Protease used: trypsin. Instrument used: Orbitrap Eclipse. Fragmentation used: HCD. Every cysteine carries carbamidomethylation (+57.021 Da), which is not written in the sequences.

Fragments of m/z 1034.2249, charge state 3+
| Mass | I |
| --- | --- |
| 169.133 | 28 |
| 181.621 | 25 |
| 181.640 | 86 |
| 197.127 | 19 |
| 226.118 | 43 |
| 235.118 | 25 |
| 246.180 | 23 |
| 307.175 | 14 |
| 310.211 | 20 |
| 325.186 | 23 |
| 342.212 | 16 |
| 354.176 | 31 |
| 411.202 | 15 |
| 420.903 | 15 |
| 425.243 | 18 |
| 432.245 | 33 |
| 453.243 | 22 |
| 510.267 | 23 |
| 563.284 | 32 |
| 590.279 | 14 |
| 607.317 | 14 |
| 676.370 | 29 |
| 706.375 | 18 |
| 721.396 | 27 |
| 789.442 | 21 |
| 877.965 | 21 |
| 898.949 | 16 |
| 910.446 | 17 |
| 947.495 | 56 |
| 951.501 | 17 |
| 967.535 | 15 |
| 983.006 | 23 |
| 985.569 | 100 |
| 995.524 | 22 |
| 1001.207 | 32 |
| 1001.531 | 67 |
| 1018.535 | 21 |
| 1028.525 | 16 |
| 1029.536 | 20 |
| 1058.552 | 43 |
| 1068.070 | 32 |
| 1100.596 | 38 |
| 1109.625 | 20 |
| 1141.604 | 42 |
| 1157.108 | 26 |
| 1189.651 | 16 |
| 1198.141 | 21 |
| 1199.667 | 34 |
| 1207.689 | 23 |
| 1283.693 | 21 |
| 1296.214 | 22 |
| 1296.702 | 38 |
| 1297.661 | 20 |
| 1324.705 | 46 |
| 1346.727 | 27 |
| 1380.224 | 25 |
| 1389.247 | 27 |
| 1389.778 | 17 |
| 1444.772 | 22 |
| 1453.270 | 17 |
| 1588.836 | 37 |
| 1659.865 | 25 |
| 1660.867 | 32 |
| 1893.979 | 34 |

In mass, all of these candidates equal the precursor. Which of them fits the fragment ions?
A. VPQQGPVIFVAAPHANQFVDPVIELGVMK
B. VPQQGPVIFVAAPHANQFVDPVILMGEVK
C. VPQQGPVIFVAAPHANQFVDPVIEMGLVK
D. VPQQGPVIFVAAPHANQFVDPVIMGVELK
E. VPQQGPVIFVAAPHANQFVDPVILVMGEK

Option B, VPQQGPVIFVAAPHANQFVDPVILMGEVK. For the b and y ions, the match counts are 28 for A, 31 for B, 29 for C, 28 for D and 29 for E.

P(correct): 99%
Fragment ions:
- 985.57: y9
- 947.50: y17++
- 1324.71: y25++
- 1058.55: b20++
- 226.12: int(PQ)
- 1141.60: y21++
- 1100.60: y10
- 1588.84: y14
- 1199.67: y11
- 1893.98: y17
- 432.25: y4
- 1068.07: y20++
- 1660.87: y15 iso1
- 1001.21: y28+++
- 563.28: y5
- 354.18: int(PQQ)
- 676.37: y6
- 169.13: a2
- 1346.73: y12
- 721.40: b14++
- 235.12: int(PH)
- 1659.87: y15
- 1380.22: y26-NH3++
- 983.01: y18++
- 510.27: b5
- 246.18: y2
- 325.19: b3
- 1207.69: b12
- 453.24: b4
- 1296.21: y24++
- 789.44: y7
- 1198.14: y22++
- 877.97: b17++
- 1018.54: y19++
- 310.21: int(PVI)
- 197.13: b2
- 706.38: b7
- 951.50: b18++
- 1189.65: b12-H2O
- 607.32: b6
- 307.18: b3-H2O